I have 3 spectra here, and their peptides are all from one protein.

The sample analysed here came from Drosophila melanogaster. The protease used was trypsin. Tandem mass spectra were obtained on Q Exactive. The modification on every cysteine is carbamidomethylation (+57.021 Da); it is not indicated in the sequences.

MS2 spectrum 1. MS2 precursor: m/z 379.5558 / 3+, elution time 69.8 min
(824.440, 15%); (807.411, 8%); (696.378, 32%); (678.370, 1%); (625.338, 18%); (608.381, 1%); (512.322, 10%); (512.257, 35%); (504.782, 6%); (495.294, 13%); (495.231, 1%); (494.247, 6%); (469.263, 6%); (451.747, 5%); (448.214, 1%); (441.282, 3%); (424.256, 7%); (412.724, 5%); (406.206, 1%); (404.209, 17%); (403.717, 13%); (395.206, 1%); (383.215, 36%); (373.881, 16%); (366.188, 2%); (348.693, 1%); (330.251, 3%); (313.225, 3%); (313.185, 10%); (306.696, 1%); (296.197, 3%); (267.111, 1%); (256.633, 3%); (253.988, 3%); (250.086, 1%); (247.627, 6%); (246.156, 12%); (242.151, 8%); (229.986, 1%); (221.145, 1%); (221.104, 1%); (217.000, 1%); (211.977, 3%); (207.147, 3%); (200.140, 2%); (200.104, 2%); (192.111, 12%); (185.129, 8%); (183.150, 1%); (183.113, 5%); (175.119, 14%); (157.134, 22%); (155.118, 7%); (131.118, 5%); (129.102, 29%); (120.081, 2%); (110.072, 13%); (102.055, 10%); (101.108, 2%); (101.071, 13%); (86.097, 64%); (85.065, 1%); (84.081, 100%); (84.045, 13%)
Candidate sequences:
  KALQALEHAR (0.99)
Peak identities: 84.081 [imm. K-NH3] | 86.097 [imm. L/I] | 383.215 [y3] | 512.257 [y4] | 696.378 [y6] | 157.134 [internal AL-CO] | 625.338 [y5] | 404.209 [y7-NH3++] | 373.881 [prec-NH3+++] | 824.440 [y7] | 175.119 [y1] | 403.717 [y7-H2O++] | 101.071 [imm. Q] | 110.072 [imm. H] | 495.294 [b5-NH3] | 84.045 [imm. E-H2O] | 246.156 [y2] | 192.111 [y3++] | 313.185 [internal ALQ] | 102.055 [imm. E] | 512.322 [b5] | 242.151 [internal LQ] | 185.129 [internal AL] | 807.411 [y7-NH3] | 424.256 [b4-NH3] | 504.782 [y9++] | 247.627 [y4-H2O++] | 494.247 [y4-H2O] | 469.263 [y8++] | 183.113 [b2-NH3] | 412.724 [y7++] | 441.282 [b4] | 313.225 [b3] | 256.633 [y4++] | 296.197 [b3-NH3] | 366.188 [y3-NH3] | 101.108 [a1] | 200.104 [internal QA] | 200.140 [b2] | 348.693 [y6++] | 678.370 [y6-H2O] | 267.111 [internal EH] | 608.381 [b6-NH3] | 221.145 [b4++] | 495.231 [y4-NH3]

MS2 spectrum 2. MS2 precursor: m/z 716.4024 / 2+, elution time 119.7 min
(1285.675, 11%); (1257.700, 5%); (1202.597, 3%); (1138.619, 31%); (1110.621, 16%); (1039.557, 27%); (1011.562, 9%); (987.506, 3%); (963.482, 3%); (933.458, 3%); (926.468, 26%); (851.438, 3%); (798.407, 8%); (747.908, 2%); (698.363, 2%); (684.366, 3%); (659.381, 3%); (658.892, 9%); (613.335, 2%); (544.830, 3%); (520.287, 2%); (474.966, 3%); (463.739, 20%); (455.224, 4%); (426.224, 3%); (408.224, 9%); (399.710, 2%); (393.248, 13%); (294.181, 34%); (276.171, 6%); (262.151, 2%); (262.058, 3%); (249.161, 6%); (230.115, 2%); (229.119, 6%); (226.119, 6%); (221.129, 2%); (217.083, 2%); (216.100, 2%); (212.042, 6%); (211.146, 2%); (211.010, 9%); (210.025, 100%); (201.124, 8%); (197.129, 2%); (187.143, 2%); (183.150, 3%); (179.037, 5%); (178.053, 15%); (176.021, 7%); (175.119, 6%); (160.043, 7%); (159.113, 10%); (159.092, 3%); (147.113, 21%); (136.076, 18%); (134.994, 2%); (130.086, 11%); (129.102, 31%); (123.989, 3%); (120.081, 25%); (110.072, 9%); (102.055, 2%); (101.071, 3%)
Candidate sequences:
  DLDRIANQIVFK (0.99)
Peak identities: 294.181 [y2] | 1138.619 [b10] | 129.102 [y1-H2O] | 1039.557 [b9] | 926.468 [b8] | 120.081 [imm. F] | 147.113 [y1] | 463.739 [b8++] | 1110.621 [a10] | 393.248 [y3] | 130.086 [y1-NH3] | 1285.675 [b11] | 658.892 [y11++] | 1011.562 [a9] | 798.407 [b7] | 201.124 [a2] | 229.119 [b2] | 276.171 [y2-H2O] | 1257.700 [a11] | 455.224 [b8-NH3++] | 101.071 [imm. Q] | 684.366 [b6] | 544.830 [y9++] | 399.710 [b7++] | 613.335 [b5] | 520.287 [b9++]

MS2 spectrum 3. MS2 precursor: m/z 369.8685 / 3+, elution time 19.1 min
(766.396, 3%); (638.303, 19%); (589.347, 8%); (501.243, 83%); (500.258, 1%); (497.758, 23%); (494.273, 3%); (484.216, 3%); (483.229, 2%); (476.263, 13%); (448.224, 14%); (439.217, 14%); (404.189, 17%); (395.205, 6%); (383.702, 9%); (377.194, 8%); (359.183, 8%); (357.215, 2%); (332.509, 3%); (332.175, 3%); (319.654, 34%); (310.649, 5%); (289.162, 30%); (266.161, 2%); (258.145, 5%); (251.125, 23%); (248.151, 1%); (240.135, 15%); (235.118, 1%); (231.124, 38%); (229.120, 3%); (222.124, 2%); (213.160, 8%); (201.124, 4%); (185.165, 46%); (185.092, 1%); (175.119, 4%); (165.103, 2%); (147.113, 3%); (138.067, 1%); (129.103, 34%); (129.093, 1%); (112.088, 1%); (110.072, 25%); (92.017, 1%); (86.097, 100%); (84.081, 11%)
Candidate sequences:
  LVEKHPDGGR (0.99)
Peak identities: 86.097 [imm. L/I] | 501.243 [y5] | 185.165 [a2] | 319.654 [y6++] | 289.162 [y3] | 110.072 [imm. H] | 497.758 [y9++] | 251.125 [y5++] | 638.303 [y6] | 404.189 [y4] | 240.135 [internal EK-H2O] | 448.224 [y8++] | 439.217 [y8-H2O++] | 84.081 [imm. K-NH3] | 383.702 [y7++] | 213.160 [b2] | 377.194 [internal EKH-H2O] | 589.347 [b5-H2O] | 395.205 [internal EKH] | 310.649 [y6-H2O++] | 258.145 [internal EK] | 175.119 [y1] | 201.124 [internal VE-CO] | 332.509 [y9+++ M+1] | 332.175 [y9+++] | 766.396 [y7] | 494.273 [internal VEKH] | 484.216 [y5-NH3] | 229.120 [internal VE] | 266.161 [internal KH] | 357.215 [internal VEK] | 483.229 [y5-H2O] | 235.118 [internal HP] | 112.088 [imm. R-NH3]

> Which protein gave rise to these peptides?
Small ribosomal subunit protein eS19A (RpS19a, P39018).

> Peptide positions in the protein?
KALQALEHAR (102-111), LVEKHPDGGR (112-121), DLDRIANQIVFK (130-141).

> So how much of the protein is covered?
21% of the protein: 32 of 156 residues.